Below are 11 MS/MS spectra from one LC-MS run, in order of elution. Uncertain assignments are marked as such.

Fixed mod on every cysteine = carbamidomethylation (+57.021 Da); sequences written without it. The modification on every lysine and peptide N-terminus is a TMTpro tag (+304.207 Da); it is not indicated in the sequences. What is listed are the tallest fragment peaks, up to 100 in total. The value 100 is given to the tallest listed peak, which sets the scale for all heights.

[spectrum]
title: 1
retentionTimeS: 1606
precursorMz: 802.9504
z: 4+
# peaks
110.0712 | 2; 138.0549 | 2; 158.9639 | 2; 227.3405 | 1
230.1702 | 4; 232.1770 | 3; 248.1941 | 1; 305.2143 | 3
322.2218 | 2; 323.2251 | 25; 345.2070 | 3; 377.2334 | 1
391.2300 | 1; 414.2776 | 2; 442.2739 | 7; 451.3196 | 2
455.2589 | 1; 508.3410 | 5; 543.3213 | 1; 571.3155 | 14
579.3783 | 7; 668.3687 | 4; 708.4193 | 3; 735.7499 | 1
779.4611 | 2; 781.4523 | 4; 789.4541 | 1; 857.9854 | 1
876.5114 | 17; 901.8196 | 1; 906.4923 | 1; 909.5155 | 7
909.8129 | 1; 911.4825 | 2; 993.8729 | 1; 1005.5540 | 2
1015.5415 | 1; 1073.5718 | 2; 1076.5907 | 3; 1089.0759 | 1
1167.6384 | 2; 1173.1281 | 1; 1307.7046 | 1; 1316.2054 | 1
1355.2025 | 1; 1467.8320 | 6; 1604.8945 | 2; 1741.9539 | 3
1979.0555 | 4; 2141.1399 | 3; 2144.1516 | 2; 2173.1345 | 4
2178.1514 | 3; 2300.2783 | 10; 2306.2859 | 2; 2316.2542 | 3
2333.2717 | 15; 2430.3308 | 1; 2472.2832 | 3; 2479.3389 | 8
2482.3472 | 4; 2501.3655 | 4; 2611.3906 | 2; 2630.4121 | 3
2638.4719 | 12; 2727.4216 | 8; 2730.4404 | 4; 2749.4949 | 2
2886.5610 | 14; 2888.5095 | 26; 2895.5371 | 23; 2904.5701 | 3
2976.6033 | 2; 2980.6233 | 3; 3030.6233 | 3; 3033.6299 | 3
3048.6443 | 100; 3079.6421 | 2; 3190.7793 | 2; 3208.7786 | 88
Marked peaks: no assignments
Best candidate: not identified

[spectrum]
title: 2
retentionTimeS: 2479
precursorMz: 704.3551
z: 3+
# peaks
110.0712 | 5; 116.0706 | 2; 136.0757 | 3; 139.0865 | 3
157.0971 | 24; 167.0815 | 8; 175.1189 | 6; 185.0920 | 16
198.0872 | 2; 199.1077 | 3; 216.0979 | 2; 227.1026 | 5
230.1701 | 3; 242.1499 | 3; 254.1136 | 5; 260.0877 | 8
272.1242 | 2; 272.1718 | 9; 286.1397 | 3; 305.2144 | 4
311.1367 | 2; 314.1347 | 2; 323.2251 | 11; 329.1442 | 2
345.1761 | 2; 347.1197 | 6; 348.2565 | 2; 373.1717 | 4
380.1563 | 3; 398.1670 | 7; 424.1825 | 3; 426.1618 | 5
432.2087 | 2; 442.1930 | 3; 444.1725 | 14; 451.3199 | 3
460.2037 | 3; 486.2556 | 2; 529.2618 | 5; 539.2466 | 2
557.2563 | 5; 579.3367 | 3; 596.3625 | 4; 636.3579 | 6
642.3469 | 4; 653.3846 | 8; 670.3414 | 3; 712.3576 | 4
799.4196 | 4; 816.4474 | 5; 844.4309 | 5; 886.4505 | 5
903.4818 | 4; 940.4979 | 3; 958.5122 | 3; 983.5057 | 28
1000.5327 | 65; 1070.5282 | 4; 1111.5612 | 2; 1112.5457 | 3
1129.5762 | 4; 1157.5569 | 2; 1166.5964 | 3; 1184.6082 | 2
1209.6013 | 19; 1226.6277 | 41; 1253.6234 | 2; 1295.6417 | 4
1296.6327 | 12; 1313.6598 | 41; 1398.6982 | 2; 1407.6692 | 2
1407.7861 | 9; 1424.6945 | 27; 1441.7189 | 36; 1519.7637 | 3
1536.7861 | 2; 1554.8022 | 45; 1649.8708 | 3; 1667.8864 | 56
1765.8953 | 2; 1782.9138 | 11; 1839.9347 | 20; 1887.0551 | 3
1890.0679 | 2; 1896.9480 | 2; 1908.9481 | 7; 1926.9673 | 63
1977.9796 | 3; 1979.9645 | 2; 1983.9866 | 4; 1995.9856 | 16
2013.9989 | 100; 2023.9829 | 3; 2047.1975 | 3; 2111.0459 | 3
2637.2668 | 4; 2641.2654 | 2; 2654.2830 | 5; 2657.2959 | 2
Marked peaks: no assignments
Best candidate: none found

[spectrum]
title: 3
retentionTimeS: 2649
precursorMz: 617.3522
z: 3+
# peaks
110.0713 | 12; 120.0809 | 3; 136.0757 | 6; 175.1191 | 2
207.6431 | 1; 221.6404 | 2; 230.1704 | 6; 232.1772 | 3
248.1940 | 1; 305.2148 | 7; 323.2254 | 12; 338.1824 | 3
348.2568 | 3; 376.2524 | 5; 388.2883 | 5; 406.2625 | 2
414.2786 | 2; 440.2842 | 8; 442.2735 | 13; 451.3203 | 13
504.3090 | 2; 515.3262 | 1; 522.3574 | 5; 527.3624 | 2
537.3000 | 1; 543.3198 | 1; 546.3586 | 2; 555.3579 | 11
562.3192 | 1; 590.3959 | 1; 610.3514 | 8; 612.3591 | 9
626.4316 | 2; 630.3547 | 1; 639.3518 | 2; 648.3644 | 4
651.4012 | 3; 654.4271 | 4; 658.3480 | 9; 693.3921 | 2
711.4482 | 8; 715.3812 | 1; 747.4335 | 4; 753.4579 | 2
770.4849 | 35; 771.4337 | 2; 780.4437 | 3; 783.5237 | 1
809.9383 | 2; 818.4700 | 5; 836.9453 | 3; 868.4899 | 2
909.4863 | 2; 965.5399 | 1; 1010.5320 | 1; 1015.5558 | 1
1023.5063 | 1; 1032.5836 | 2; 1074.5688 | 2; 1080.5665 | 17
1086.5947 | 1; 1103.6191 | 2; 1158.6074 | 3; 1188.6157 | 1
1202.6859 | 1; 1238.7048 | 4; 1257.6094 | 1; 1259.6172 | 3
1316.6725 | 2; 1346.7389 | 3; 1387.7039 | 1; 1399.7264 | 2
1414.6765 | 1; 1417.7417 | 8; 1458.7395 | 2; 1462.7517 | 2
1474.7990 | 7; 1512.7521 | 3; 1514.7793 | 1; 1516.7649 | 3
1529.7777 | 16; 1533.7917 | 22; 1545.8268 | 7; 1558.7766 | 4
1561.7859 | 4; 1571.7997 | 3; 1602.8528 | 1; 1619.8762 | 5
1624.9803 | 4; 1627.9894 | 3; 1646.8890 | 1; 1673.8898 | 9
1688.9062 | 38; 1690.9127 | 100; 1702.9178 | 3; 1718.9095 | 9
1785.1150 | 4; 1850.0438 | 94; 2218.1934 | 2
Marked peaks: 451.32 -> y1, 770.48 -> y3, 1032.58 -> y5, 1103.62 -> y6, 1202.69 -> y7, 1346.74 -> y9, 1474.80 -> y10, 376.25 -> b1, 504.31 -> b2, 648.36 -> b4, 747.43 -> b5, 818.47 -> b6, 965.54 -> b7, 1080.57 -> b8, 1399.73 -> b10, 590.40 -> y2-NH3, 753.46 -> y3-NH3, 868.49 -> y4-NH3, 1015.56 -> y5-NH3, 1086.59 -> y6-NH3, 543.32 -> b3-H2O, 630.35 -> b4-H2O, 348.26 -> a1, 1850.04 -> parent, 120.08 -> imm(F), 136.08 -> imm(Y), 305.21 -> intact tag
Best candidate: AQGSVAFDYRK - 0.99
Theoretical neutral mass: 1849.0343 Da; Precursor mass error: +0.2 ppm; Source protein: Spectrin beta chain, non-erythrocytic 2 (Sptbn2, Q9QWN8)

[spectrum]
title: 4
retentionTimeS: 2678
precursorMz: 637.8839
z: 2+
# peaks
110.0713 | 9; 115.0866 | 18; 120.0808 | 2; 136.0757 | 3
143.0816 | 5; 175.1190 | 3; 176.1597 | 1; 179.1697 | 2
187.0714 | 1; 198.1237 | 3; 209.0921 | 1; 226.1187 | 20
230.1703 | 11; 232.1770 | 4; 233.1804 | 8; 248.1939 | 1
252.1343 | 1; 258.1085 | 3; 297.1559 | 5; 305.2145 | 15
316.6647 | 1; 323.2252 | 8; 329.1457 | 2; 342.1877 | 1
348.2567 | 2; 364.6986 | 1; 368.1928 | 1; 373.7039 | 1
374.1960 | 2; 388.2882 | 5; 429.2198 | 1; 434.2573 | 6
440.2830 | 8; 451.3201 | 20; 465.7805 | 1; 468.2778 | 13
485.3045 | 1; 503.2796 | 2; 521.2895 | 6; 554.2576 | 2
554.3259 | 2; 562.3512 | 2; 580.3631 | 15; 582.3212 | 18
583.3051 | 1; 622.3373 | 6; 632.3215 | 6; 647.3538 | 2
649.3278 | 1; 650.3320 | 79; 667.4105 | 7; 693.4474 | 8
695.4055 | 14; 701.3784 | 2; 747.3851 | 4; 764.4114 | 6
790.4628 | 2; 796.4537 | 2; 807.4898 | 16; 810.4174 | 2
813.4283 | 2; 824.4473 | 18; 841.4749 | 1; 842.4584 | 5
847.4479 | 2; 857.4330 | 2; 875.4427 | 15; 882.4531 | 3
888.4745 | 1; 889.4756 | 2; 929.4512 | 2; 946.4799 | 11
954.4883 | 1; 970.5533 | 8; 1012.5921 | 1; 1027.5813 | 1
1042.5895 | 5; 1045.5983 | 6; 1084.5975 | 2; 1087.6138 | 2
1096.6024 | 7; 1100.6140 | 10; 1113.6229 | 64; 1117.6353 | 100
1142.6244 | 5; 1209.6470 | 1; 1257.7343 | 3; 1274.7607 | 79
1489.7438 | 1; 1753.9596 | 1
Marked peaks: no assignments
Best candidate: not identified

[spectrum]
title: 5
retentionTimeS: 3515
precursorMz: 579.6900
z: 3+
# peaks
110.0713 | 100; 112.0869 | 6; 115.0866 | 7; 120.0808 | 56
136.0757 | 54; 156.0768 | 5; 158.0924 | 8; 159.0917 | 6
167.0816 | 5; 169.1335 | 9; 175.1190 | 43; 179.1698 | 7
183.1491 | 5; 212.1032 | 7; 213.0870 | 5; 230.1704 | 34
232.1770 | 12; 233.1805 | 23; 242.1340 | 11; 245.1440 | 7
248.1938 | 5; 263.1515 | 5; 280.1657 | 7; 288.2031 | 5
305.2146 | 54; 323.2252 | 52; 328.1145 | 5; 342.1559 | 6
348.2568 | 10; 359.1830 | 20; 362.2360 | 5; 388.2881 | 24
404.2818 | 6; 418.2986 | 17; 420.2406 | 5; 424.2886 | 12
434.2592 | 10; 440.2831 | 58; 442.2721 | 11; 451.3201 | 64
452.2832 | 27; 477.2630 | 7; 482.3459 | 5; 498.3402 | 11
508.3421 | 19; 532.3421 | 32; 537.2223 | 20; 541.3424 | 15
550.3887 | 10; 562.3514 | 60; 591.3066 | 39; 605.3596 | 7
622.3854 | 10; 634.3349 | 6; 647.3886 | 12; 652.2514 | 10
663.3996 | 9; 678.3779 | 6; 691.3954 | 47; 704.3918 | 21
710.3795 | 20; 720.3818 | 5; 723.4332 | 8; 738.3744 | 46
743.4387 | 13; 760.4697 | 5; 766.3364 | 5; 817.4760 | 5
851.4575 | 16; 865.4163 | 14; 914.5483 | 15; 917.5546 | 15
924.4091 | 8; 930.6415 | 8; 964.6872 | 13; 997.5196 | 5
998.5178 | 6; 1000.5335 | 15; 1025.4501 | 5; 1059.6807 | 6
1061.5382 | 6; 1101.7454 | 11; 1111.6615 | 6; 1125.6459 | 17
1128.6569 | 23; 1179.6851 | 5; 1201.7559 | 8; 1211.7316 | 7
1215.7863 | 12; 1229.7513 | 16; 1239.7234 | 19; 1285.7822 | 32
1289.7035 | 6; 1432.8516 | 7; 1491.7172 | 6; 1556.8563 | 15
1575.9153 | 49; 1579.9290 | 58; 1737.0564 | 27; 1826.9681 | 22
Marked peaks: 175.12 -> y1, 288.20 -> y2, 498.34 -> y4, 930.64 -> y5, 1059.68 -> y6, 1285.78 -> y8, 452.28 -> b1, 678.38 -> b3, 1239.72 -> b5, 158.09 -> y1-NH3, 424.29 -> a1, 1211.73 -> a5, 1737.06 -> parent, 112.09 -> imm(R-NH3), 120.08 -> imm(F), 305.21 -> intact tag
Best candidate: FPEEKPLLR - 0.90
Theoretical neutral mass: 1736.0482 Da; Precursor mass error: -0.0 ppm

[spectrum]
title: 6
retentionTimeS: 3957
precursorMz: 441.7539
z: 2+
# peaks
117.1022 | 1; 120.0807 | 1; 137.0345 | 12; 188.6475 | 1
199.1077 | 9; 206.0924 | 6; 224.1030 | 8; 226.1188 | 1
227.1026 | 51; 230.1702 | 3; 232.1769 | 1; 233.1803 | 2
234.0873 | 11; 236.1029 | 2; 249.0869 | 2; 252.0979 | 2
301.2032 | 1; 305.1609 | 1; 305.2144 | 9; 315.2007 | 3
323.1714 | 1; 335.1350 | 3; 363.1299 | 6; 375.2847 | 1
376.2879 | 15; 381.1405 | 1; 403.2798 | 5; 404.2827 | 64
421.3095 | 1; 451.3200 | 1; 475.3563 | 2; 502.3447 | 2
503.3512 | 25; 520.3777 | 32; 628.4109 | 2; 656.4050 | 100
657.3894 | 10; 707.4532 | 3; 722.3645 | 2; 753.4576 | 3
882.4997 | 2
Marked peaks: no assignments
Best candidate: unassigned

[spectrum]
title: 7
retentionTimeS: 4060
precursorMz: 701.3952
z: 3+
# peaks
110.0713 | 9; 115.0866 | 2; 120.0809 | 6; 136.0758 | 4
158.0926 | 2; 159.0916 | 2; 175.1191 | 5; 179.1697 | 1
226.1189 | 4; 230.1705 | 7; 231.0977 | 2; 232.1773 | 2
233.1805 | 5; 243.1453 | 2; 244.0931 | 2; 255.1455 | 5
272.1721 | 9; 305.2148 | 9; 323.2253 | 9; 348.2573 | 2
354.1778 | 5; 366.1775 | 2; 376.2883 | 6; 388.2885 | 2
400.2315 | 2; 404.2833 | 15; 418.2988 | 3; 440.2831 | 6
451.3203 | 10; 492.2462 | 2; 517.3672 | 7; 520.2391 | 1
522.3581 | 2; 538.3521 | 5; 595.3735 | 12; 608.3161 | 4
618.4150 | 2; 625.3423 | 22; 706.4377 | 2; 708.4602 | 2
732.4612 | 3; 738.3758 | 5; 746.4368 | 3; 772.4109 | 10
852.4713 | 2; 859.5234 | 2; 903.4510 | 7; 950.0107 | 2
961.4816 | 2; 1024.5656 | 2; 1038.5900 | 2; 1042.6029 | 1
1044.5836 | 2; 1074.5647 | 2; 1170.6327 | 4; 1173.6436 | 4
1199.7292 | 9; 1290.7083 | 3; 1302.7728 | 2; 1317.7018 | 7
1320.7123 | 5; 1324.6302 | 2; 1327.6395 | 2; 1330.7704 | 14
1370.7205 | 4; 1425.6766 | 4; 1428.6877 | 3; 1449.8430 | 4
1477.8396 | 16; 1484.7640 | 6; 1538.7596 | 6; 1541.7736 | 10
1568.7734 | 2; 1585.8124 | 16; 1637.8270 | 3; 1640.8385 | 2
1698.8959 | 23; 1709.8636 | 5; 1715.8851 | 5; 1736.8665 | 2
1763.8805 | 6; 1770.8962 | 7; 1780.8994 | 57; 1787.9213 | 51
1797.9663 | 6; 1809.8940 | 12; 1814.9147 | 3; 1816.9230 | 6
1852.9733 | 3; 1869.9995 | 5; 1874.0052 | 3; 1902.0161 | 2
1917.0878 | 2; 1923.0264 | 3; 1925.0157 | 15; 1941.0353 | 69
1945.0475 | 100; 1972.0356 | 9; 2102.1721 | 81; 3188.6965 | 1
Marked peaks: no assignments
Best candidate: not identified

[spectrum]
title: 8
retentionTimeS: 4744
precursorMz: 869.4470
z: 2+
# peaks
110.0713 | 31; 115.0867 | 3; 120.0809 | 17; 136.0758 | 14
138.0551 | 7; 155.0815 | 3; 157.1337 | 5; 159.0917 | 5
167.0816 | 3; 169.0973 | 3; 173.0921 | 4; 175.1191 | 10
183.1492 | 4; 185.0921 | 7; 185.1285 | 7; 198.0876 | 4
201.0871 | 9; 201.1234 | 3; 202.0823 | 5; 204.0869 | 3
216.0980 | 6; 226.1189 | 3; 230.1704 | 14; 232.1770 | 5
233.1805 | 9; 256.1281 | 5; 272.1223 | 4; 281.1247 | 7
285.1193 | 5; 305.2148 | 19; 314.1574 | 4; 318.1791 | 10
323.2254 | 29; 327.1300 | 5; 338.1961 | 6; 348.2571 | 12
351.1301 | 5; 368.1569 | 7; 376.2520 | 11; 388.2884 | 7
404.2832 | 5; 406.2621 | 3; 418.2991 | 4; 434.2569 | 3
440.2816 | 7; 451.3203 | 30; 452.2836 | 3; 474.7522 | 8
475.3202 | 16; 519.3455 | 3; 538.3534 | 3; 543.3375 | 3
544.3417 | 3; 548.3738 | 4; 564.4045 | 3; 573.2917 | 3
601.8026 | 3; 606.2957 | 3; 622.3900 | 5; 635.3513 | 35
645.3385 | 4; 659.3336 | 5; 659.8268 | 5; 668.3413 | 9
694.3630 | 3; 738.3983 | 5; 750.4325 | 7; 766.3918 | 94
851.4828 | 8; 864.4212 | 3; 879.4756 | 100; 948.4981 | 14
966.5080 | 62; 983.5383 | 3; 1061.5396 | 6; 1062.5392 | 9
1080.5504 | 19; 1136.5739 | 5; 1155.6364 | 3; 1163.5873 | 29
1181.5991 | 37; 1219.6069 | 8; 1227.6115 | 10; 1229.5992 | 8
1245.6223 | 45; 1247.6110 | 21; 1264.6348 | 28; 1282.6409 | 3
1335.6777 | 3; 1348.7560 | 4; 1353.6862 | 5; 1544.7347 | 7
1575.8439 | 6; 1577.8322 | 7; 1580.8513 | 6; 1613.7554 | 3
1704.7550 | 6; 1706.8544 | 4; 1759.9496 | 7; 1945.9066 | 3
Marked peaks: no assignments
Best candidate: none found

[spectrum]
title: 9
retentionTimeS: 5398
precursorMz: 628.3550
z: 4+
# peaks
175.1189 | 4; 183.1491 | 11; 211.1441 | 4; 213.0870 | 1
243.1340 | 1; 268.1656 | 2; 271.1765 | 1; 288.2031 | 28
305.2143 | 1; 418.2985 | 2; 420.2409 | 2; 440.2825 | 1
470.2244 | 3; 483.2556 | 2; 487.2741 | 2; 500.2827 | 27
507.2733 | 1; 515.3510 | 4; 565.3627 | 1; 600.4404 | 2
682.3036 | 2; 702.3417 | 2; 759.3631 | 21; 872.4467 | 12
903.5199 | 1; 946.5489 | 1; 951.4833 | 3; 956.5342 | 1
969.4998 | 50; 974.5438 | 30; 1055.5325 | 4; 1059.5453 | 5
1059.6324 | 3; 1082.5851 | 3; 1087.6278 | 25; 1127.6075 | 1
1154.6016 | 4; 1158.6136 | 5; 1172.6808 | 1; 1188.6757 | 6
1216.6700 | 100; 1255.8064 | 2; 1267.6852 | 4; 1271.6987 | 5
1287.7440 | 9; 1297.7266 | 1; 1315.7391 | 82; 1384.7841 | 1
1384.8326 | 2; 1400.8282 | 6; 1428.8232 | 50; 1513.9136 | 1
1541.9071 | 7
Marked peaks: no assignments
Best candidate: no peptide assigned

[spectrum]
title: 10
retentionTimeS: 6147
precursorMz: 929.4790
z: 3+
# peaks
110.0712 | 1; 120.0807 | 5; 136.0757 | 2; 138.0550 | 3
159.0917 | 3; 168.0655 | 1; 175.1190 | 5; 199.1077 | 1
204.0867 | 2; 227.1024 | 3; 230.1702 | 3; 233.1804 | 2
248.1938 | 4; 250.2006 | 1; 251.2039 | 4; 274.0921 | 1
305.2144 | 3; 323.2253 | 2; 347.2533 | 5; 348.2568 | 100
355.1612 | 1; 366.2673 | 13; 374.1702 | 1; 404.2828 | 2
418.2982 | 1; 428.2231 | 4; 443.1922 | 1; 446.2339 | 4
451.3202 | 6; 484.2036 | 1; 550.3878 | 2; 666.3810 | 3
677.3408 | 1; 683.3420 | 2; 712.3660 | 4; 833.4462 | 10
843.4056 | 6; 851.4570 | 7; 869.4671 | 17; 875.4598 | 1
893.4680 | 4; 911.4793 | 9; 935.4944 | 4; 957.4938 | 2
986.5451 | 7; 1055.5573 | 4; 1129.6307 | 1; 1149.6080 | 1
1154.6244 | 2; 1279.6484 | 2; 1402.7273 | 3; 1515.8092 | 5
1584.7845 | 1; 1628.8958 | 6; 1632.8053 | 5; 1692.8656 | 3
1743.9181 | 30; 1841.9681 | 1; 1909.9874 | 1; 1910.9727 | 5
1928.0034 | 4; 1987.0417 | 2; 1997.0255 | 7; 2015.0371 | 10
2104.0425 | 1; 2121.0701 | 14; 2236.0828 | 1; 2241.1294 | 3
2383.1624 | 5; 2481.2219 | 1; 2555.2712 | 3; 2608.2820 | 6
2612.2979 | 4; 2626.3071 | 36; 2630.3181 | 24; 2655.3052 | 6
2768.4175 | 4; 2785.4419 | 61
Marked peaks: 175.12 -> y1, 677.34 -> y6, 986.55 -> y9, 1149.61 -> y10, 1632.81 -> y14, 712.37 -> b3, 843.41 -> b4, 1055.56 -> b6, 1154.62 -> b7, 2612.30 -> b20, 120.08 -> imm(F), 136.08 -> imm(Y), 305.21 -> intact tag
Best candidate: MFEMLVVPEQEYPLVCVGVSR - 0.90
Theoretical neutral mass: 2785.4178 Da; Precursor mass error: -0.9 ppm; Source protein: Mitogen-activated protein kinase kinase kinase kinase 3 (Map4k3, Q924I2)

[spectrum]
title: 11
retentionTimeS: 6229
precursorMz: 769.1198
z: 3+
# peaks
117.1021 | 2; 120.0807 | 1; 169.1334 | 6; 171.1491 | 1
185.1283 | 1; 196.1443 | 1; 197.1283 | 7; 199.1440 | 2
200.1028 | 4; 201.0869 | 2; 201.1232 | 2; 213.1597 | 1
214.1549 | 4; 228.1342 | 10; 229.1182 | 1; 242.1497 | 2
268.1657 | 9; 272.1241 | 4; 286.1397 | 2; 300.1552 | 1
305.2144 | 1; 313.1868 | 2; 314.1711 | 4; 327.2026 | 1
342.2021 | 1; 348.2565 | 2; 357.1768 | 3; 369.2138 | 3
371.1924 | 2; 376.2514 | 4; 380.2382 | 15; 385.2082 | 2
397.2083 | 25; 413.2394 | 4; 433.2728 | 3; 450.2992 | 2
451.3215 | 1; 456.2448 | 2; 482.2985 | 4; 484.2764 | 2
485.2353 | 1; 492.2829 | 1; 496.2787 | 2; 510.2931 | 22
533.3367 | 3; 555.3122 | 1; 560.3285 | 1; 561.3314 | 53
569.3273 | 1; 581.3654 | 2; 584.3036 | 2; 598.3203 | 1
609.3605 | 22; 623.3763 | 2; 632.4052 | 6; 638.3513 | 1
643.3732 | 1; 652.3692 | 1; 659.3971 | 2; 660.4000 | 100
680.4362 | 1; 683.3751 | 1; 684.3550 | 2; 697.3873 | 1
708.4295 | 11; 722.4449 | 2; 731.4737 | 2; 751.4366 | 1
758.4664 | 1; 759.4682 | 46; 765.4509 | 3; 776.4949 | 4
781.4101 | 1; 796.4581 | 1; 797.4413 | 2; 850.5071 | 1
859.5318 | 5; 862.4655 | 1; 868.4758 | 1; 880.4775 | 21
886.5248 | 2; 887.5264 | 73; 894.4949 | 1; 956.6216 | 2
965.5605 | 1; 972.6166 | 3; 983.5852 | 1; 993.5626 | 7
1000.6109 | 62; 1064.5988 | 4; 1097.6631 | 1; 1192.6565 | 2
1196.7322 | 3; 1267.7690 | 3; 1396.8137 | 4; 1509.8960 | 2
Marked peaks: no assignments
Best candidate: no peptide assigned

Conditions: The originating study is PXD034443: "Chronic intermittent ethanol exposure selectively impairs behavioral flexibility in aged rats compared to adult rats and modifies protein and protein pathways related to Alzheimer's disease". The sample was sourced from Rattus norvegicus. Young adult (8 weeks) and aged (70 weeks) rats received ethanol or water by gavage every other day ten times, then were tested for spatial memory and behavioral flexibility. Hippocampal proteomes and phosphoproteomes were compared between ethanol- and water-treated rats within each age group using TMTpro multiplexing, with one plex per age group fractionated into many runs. Experimental condition: material: hippocampus; time: aged (70 weeks old at start); tmt mix: ethanol gavage and water gavage rats; fraction: 9. Proteins were subjected to digestion with trypsin. Note that the instrument was Q Exactive HF.